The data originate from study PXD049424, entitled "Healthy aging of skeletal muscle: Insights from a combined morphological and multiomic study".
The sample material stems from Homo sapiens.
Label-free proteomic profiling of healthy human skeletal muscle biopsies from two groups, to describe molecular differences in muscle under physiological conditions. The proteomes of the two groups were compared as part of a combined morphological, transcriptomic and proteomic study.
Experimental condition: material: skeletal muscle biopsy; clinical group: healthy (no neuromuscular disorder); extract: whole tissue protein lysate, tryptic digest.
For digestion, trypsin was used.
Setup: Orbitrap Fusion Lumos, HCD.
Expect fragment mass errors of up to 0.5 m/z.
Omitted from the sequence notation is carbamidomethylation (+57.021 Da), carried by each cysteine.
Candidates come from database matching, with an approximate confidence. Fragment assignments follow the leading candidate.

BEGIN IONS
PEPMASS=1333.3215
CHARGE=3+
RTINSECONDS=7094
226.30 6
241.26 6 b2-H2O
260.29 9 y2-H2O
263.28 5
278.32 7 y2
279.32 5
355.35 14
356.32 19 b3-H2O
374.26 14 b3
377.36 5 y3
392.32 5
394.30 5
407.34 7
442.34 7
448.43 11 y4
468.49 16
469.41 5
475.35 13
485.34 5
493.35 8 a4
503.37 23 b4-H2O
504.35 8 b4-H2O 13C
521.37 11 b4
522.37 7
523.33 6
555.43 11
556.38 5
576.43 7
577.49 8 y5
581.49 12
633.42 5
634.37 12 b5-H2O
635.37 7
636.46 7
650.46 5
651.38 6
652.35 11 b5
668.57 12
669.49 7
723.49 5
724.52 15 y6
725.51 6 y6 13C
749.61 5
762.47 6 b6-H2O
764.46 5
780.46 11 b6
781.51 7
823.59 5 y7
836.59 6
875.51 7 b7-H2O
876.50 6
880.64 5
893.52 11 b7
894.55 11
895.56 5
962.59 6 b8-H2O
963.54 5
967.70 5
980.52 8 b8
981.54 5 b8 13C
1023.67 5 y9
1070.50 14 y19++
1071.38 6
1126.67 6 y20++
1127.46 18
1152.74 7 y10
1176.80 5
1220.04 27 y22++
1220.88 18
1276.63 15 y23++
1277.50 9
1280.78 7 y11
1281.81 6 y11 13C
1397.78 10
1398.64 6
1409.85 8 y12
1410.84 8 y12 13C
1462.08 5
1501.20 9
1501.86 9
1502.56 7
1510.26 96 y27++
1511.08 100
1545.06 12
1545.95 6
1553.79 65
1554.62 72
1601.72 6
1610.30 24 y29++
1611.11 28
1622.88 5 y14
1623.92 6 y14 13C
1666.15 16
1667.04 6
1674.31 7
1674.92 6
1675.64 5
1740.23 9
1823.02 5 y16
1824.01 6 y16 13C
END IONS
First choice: EEDFMQLSPQELISVISNDSLNVEKEEAVFEAVMK
P(correct): 99%
Modified residues: none; Explained intensity: 41%; Bond coverage: 22 of 34; Protein match: Kelch-like protein 41 (KLHL41, O60662); Position in protein: 168-202